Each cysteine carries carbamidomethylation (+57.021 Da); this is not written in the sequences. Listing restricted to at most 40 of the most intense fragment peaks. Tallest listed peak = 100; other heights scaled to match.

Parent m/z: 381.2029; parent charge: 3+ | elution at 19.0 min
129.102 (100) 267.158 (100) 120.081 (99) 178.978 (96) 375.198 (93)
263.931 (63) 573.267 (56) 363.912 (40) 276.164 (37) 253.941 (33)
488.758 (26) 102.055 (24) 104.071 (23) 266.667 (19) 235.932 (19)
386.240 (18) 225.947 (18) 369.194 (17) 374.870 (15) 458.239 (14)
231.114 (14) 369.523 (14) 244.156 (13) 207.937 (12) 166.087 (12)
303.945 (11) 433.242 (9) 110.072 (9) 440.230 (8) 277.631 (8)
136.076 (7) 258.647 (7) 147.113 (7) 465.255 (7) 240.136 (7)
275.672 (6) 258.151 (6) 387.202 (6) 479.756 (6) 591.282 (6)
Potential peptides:
1. EFKADEKKF (highly likely)
Monoisotopic mass: 1140.5815 Da; Precursor mass error: +4.7 ppm; Backbone bonds with an ion: 4 of 8; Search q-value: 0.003; Organism: Bos taurus; Stretches of unproven order: E1-F2, A4-D5, E6-K8
Assignments:
m/z 102.055: a1
m/z 120.081: Imm-F
m/z 166.087: y1
m/z 267.158: y4-H2O²⁺
m/z 276.164: y4²⁺
m/z 369.194: y6²⁺
m/z 375.198: parent-H2O³⁺
m/z 386.240: internal EKK
m/z 387.202: b3-H2O
m/z 433.242: y7²⁺
m/z 458.239: b4-H2O
m/z 479.756: b8-H2O²⁺
m/z 488.758: b8²⁺
m/z 573.267: b5-H2O
m/z 591.282: b5

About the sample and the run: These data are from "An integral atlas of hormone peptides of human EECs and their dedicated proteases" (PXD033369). This one is from Homo sapiens. No protease was used to prepare these peptides. MS used: Orbitrap Exploris 480.